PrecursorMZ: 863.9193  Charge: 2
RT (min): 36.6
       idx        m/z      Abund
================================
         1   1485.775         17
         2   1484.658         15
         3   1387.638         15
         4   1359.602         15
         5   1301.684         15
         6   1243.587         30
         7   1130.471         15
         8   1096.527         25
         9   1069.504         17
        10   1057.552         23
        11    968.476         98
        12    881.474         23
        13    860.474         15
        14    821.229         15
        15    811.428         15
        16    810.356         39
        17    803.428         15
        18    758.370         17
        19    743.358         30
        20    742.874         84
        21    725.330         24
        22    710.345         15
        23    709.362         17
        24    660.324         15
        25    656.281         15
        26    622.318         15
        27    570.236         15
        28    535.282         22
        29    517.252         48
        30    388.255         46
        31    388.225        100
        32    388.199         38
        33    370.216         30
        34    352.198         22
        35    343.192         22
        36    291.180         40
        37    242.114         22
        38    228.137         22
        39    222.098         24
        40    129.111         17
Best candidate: ELPGSFQSATSSFPSGK (prob. 0.99)
Theoretical neutral mass: 1725.8210 Da | Share of listed intensity explained: 43% | Backbone bonds with an ion: 9 of 16 | Neutral mass: 1725.824 Da
Fragment assignments:
388.225  y4
535.282  y5
622.318  y6
709.362  y7
968.476  y10
1096.527  y11
1243.587  y12
1387.638  y14
1484.658  y15
742.874  y15(2+)
370.216  y4-H2O
242.114  internal-PGS

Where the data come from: Organisms in this study: Arabidopsis thaliana and Zea mays. The enzyme used for digestion was trypsin. The instrument in this experiment was TripleTOF 5600.